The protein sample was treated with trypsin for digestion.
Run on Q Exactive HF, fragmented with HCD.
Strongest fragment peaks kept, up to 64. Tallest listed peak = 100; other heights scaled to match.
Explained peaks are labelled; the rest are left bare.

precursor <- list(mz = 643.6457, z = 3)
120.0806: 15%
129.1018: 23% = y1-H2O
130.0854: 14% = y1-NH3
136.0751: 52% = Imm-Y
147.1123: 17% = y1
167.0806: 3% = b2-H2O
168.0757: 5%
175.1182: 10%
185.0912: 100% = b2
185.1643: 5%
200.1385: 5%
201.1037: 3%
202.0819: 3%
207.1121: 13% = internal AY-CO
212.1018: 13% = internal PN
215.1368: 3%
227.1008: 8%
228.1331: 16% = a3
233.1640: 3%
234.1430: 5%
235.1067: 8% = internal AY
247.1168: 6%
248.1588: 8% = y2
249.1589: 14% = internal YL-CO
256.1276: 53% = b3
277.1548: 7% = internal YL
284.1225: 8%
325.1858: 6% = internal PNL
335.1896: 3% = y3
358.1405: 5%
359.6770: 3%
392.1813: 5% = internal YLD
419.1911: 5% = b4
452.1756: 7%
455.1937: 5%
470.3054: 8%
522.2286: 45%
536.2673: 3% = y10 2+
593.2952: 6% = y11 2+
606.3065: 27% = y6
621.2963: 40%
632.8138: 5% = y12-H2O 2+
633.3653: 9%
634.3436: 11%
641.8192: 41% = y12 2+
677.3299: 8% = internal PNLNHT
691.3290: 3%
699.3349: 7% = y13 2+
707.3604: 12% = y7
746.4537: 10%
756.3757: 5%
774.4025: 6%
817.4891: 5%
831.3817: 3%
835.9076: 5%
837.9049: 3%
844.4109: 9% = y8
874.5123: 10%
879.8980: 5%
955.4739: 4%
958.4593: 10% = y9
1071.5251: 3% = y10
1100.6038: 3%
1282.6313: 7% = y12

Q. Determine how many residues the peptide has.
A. Peptide length = 18 residues.

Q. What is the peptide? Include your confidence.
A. (ac)-AAAYLDPNLNHTPSSSTK
Assignment confidence: 99%
Competing matches: none

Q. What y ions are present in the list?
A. y1, y2, y3, y6, y7, y8, y9, y10, y11, y12 and y13.

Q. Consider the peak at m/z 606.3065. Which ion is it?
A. m/z 606.3065 is identified as y6, representing the last 6 residues (PSSSTK), charge 1+.

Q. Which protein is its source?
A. Focal adhesion kinase 1 (Ptk2, P34152), residues 2 to 19.